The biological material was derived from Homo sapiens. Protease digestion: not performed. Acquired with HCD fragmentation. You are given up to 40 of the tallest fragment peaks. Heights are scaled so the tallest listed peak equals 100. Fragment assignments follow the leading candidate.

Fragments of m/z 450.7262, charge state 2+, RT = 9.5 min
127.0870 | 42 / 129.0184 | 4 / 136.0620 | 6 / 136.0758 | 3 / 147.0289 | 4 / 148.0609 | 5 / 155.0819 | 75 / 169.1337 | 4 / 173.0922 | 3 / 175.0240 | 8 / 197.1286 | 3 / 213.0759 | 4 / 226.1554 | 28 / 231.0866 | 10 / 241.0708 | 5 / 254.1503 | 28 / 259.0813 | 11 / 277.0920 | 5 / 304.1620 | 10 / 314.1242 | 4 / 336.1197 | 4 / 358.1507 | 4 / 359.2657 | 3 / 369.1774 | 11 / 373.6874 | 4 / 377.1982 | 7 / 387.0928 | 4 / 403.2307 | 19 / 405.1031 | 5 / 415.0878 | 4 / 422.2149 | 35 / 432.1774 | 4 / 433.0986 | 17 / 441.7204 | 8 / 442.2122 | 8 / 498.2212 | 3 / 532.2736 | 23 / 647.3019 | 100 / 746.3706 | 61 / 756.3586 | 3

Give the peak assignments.
647.3019 = y5, 155.0819 = b2, 746.3706 = y6, 127.0870 = a2, 422.2149 = y7(2+), 254.1503 = b3, 226.1554 = a3, 532.2736 = y4, 403.2307 = y3, 369.1774 = b4, 304.1620 = y2, 442.2122 = parent-NH3(2+), 441.7204 = parent-H2O(2+), 377.1982 = b7(2+), 148.0609 = y1, 169.1337 = int(PV-CO), 373.6874 = y6(2+), 498.2212 = b5, 197.1286 = int(PV)

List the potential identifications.
GPVDEVRE (99%)

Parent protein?
Cathepsin D (CTSD, P07339), residues 303 to 310.

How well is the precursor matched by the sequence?
The computed m/z is 450.7247; the error is therefore +3.3 ppm.